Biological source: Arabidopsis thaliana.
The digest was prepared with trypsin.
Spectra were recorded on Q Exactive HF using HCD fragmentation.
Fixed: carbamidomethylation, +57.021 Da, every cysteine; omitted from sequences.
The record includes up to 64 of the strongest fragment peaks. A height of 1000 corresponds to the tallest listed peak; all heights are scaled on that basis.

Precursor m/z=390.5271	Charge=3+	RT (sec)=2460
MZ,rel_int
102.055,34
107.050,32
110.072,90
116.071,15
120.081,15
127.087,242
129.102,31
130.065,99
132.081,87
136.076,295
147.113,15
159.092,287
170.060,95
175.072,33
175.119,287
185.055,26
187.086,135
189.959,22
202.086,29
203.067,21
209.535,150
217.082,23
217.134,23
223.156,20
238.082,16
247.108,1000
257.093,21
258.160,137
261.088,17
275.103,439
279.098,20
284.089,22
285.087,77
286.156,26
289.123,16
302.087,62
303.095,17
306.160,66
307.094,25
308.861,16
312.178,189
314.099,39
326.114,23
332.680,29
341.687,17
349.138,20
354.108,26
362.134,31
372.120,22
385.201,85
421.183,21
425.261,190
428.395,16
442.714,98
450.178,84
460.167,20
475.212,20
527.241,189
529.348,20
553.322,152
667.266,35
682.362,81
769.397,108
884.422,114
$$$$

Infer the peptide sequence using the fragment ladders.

The 3+ precursor at m/z 390.5271 corresponds to a neutral mass of 1168.559 Da.

Beginning at water plus a proton (19.018), read the y ions from the C-terminus:
y1 175.119: +156.101 = R
y2 312.178: +137.059 = H
y3 425.261: +113.083 = L/I
y4 553.322: +128.061 = Q
y5 682.362: +129.040 = E
y6 769.397: +87.035 = S
y7 884.422: +115.025 = D
Spacing between the final y ion and MH+: 285.14 = a mass that would fit E + R, or V + W

From these steps alone: <gap 285.14>DSEQLHR. L = Leu or Ile.

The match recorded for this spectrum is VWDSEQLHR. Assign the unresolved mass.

The gap of 285.14 is VW, calculated 285.148.
The peptide's calculated mass is 1168.563 Da.

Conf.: 0.98
Fragment assignments: {"159.092": "imm. W", "175.119": "y1", "425.261": "y3", "312.178": "y2", "527.241": "y8-NH3++", "553.322": "y4", "258.160": "a2", "884.422": "y7", "769.397": "y6", "442.714": "y7++", "110.072": "imm. H", "385.201": "y6++", "682.362": "y5", "102.055": "imm. E", "332.680": "y5-H2O++", "286.156": "b2", "460.167": "DSEQ internal", "341.687": "y5++"}